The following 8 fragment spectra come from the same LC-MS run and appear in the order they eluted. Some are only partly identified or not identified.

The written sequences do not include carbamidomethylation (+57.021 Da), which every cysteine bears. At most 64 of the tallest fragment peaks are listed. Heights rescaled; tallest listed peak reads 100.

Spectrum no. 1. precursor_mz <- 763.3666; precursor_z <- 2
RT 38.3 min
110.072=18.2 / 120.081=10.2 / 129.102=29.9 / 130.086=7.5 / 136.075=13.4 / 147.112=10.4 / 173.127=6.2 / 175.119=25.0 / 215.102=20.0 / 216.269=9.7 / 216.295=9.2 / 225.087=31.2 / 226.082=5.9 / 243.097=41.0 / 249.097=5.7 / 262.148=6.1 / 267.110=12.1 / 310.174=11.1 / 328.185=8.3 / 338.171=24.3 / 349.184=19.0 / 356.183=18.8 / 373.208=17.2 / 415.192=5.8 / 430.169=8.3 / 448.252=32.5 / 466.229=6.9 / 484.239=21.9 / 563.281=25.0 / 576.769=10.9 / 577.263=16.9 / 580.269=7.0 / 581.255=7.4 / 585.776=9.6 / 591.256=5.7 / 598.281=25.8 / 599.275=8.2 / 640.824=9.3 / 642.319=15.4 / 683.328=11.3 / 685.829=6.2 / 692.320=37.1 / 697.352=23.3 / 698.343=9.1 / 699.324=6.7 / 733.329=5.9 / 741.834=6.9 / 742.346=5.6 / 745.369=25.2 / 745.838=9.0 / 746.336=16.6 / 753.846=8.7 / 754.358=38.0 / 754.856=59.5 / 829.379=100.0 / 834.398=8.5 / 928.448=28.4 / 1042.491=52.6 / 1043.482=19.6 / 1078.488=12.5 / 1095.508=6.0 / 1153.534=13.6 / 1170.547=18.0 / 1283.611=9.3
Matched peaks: {"175.119": "y1", "262.148": "y2", "349.184": "y3", "448.252": "y4", "563.281": "y5", "692.320": "y6", "829.379": "y7", "415.192": "y7++", "928.448": "y8", "1042.491": "y9", "1170.547": "y10", "585.776": "y10++", "642.319": "y11++", "685.829": "y12++", "243.097": "b2", "356.183": "b3", "484.239": "b4", "598.281": "b5", "697.352": "b6", "834.398": "b7", "1078.488": "b9", "1153.534": "y10-NH3", "576.769": "y10-H2O++", "577.263": "y10-NH3++", "225.087": "b2-H2O", "338.171": "b3-H2O", "466.229": "b4-H2O", "580.269": "b5-H2O", "581.255": "b5-NH3", "215.102": "a2", "328.185": "a3", "754.358": "precursor-H2O++", "754.856": "precursor-NH3++", "249.097": "int(HE-H2O)", "267.110": "int(HE)", "110.072": "Imm-H"}
Peptide matches:
1) (+26.02)-ESLQNVHEDVSSR: 90%
Calculated monoisotopic mass: 1524.7168 Da
Share of listed intensity explained: 73%
Backbone bonds with an ion: 12 of 12

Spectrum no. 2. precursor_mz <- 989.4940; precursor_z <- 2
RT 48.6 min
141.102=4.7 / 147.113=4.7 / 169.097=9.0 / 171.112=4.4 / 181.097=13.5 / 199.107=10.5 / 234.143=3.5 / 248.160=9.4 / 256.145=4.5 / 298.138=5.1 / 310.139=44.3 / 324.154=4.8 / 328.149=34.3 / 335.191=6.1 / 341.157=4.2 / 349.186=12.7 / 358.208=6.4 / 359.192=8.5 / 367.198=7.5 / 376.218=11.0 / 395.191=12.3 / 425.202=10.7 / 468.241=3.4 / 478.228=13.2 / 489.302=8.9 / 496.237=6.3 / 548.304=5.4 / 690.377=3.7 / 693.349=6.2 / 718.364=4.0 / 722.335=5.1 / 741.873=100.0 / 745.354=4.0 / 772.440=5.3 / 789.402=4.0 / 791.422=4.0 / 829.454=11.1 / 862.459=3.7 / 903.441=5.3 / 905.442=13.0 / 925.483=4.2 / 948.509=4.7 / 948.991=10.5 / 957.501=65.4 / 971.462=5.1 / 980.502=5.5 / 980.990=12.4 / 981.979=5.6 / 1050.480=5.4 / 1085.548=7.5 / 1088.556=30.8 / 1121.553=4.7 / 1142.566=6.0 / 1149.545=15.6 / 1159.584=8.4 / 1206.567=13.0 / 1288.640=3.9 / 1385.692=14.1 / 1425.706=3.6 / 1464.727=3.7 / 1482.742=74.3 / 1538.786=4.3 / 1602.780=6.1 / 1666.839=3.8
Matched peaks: {"147.113": "y1", "234.143": "y2", "335.191": "y3", "548.304": "y6", "690.377": "y8", "791.422": "y9", "862.459": "y10", "1088.556": "y12", "1159.584": "y13", "1288.640": "y14", "1385.692": "y15", "693.349": "y15++", "1482.742": "y16", "741.873": "y16++", "905.442": "y19++", "169.097": "b2", "367.198": "b4", "496.237": "b5", "1142.566": "y13-NH3", "1464.727": "y16-H2O", "349.186": "b4-H2O", "478.228": "b5-H2O", "141.102": "a2", "468.241": "a5", "980.990": "precursor-NH3++", "171.112": "int(PT-CO)", "181.097": "int(PT-H2O)", "199.107": "int(PT)", "298.138": "int(PEA)", "310.139": "int(PTE-H2O)", "324.154": "int(EPP)", "328.149": "int(PTE)", "395.191": "int(PPEA)", "425.202": "int(PTEP)"}
Peptide matches:
1) (+26.02)-AAPTEPPEAPEATAAGGVTSK: 85%
Calculated monoisotopic mass: 1976.9691 Da
Share of listed intensity explained: 66%
Backbone bonds with an ion: 14 of 20

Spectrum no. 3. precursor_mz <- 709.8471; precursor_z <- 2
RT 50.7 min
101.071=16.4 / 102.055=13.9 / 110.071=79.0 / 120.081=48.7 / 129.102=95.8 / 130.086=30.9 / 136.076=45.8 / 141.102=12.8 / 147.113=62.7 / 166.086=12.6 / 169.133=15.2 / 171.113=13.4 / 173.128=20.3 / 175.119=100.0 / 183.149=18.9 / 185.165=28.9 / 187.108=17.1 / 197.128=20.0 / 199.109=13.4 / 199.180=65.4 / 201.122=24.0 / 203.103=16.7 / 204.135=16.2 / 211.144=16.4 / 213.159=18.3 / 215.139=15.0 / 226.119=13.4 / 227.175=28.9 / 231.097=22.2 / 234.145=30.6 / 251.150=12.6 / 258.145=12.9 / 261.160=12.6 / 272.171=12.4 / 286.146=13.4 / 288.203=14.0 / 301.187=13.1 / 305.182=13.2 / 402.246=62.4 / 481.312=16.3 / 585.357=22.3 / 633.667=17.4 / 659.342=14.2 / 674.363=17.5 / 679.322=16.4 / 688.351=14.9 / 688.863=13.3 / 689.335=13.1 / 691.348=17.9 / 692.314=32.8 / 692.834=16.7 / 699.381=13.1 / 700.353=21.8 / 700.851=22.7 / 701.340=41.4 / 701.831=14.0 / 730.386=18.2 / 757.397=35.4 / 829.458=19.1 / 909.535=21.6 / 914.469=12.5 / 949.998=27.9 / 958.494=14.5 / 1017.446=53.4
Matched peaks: {"175.119": "y1", "402.246": "y3", "659.342": "y6", "730.386": "y7", "829.458": "y8", "958.494": "y9", "1017.446": "b9", "286.146": "y2-NH3", "700.851": "precursor-H2O++", "701.340": "precursor-NH3++", "101.071": "Imm-Q", "102.055": "Imm-E"}
Peptide matches:
1) (+26.02)-RMM(+15.99)EVAAADVQR: 70%
2) (+26.02)-RM(+15.99)MEVAAADVQR: 20%

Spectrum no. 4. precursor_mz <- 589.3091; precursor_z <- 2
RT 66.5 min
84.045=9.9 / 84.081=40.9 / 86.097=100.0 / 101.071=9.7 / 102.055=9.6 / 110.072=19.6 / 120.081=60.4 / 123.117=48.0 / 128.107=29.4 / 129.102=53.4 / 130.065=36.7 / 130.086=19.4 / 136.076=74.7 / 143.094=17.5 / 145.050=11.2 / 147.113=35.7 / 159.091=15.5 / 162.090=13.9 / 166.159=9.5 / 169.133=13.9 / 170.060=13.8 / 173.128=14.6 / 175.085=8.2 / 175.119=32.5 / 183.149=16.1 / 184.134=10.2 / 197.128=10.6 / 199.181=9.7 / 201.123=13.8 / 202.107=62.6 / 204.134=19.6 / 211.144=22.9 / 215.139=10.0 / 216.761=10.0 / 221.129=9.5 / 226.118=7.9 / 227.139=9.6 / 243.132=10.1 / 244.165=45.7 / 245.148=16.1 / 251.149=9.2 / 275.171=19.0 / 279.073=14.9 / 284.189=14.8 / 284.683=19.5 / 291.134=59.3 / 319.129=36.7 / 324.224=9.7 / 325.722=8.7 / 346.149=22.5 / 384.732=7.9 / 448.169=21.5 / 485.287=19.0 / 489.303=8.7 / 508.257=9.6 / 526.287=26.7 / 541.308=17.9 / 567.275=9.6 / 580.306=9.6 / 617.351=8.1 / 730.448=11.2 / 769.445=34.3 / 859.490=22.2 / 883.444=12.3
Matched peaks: {"147.113": "y1", "204.134": "y2", "275.171": "y3", "489.303": "y5", "730.448": "y7", "859.490": "y8", "319.129": "b2", "448.169": "b3", "129.102": "y1-H2O", "130.086": "y1-NH3", "162.090": "a1", "291.134": "a2", "580.306": "precursor-H2O++", "84.045": "Imm-E-H2O", "84.081": "Imm-K-NH3", "86.097": "Imm-L/I", "101.071": "Imm-Q", "102.055": "Imm-E", "136.076": "Imm-Y"}
Peptide matches:
1) (+26.02)-YEELQTLAGK: 85%
Calculated monoisotopic mass: 1176.6027 Da
Share of listed intensity explained: 41%
Backbone bonds with an ion: 6 of 9

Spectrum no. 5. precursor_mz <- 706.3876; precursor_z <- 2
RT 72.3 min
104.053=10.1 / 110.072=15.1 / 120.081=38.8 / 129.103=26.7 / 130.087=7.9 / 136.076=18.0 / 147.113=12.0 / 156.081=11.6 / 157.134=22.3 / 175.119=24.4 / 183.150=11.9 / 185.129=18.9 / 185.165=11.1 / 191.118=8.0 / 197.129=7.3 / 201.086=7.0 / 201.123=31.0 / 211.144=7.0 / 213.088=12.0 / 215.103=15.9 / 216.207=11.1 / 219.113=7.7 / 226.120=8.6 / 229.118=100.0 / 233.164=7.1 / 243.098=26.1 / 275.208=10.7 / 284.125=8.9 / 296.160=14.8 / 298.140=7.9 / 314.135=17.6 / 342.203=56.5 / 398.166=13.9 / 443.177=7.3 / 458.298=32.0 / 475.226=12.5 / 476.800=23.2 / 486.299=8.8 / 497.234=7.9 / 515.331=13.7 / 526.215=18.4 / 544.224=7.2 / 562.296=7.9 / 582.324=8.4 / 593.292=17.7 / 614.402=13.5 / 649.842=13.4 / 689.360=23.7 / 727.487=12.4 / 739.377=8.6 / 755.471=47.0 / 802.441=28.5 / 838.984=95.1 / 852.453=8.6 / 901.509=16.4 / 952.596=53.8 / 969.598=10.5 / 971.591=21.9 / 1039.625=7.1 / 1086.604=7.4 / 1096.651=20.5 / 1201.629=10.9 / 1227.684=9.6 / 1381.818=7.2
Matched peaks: {"147.113": "y1", "458.298": "y4", "755.471": "y7", "969.598": "y9", "243.098": "b2", "314.135": "b3", "443.177": "b4", "544.224": "b5", "129.103": "y1-H2O", "130.087": "y1-NH3", "526.215": "b5-H2O", "215.103": "a2"}
Peptide matches:
1) (+42.01)-AEAETLPSLPITK: 85%
Calculated monoisotopic mass: 1410.7606 Da
Share of listed intensity explained: 19%
Backbone bonds with an ion: 7 of 12

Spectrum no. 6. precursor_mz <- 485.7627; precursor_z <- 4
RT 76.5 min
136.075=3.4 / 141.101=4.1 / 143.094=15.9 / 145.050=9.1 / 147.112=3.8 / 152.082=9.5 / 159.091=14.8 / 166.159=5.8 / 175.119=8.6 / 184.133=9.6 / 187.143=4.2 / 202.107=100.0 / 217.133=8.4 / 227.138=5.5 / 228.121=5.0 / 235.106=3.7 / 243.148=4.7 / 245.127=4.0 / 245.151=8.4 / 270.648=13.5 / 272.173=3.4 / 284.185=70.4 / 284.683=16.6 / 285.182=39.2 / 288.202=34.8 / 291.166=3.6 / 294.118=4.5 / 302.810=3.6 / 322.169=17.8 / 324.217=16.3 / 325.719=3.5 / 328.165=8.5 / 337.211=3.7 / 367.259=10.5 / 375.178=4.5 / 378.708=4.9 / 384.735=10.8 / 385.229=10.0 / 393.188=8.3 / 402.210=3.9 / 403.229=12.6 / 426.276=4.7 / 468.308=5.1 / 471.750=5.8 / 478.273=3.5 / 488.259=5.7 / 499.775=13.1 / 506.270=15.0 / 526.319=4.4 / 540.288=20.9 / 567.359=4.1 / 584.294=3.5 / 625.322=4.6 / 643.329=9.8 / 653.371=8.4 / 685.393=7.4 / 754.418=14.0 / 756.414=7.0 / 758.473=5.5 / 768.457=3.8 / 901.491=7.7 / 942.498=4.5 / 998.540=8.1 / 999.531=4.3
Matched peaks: {"175.119": "y1", "288.202": "y2", "403.229": "y3", "540.288": "y4", "270.648": "y4++", "653.371": "y5", "754.418": "y6", "901.491": "y7", "998.540": "y8", "499.775": "y8++", "294.118": "b2", "393.188": "b3", "506.270": "b4", "643.329": "b5", "322.169": "b5++", "756.414": "b6", "378.708": "b6++", "942.498": "b7", "471.750": "b7++", "584.294": "y9-NH3++", "375.178": "b3-H2O", "488.259": "b4-H2O", "245.127": "b4-NH3++", "625.322": "b5-H2O", "152.082": "a1", "478.273": "a4", "159.091": "Imm-W"}
Peptide matches:
1) (+42.01)-HNVLHLWPFTIHDLR: 80%

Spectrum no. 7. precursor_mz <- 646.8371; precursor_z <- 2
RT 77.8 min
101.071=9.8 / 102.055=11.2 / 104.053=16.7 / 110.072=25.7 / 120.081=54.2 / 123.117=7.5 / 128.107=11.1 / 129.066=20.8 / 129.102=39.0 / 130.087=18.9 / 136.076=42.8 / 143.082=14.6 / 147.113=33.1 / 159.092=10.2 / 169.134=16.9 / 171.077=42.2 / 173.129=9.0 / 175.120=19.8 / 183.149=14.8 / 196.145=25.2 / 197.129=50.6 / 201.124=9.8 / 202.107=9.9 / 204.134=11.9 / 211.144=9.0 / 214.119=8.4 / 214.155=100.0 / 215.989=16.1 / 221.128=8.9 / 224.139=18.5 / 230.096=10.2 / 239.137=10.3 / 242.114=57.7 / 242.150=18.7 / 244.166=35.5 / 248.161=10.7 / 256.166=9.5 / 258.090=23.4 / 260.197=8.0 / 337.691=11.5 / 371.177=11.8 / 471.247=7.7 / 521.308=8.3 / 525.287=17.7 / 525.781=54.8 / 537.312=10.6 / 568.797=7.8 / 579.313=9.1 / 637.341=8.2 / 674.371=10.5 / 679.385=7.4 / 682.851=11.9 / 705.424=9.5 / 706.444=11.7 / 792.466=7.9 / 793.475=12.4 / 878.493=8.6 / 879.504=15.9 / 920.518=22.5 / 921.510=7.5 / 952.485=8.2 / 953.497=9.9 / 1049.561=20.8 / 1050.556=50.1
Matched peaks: {"147.113": "y1", "260.197": "y2", "521.308": "y4", "705.424": "y6", "920.518": "y8", "171.077": "b2", "242.114": "b3", "129.102": "y1-H2O", "130.087": "y1-NH3", "143.082": "a2", "214.119": "a3", "101.071": "Imm-Q", "104.053": "Imm-M", "120.081": "Imm-F"}
Peptide matches:
1) (+26.02)-SGAMSQALNFIK: 75%

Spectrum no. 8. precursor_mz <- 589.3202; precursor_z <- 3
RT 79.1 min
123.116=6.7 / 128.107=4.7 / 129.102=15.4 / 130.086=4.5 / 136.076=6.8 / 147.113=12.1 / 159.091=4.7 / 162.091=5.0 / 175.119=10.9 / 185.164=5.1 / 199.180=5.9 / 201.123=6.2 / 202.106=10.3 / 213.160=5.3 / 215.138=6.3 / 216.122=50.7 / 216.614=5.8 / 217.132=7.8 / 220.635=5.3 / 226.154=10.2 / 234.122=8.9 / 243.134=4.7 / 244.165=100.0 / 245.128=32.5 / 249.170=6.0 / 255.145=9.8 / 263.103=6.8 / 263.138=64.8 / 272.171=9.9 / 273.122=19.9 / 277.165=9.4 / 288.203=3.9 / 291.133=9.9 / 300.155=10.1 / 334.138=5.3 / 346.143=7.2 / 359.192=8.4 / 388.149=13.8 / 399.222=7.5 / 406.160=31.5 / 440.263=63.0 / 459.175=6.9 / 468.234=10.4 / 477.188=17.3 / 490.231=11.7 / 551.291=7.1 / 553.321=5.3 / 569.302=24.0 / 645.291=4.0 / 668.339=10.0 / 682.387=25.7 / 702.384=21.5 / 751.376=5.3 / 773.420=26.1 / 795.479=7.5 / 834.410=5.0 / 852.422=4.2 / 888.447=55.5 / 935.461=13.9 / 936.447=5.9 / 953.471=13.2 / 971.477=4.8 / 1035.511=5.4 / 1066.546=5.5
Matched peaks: {"175.119": "y1", "272.171": "y2", "440.263": "y4", "220.635": "y4++", "569.302": "y5", "682.387": "y6", "277.165": "b2", "668.339": "b5", "971.477": "b8", "255.145": "y2-NH3", "551.291": "y5-H2O", "751.376": "b6-H2O", "852.422": "b7-H2O", "953.471": "b8-H2O", "1066.546": "b9-H2O", "249.170": "a2", "136.076": "Imm-Y"}
Peptide matches:
1) (+26.02)-IHYLDTTTLIEPAPR: 80%

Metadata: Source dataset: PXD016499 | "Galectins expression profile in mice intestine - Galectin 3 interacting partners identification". Material from Mus musculus was analysed. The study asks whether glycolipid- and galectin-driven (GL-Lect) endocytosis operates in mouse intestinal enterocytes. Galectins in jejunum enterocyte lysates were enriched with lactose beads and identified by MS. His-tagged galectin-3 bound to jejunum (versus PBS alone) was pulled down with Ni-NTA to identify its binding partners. Sample conditions: strain: C57BL/6; material: jejunum enterocytes. Digestion enzyme: trypsin. Fragmentation by HCD.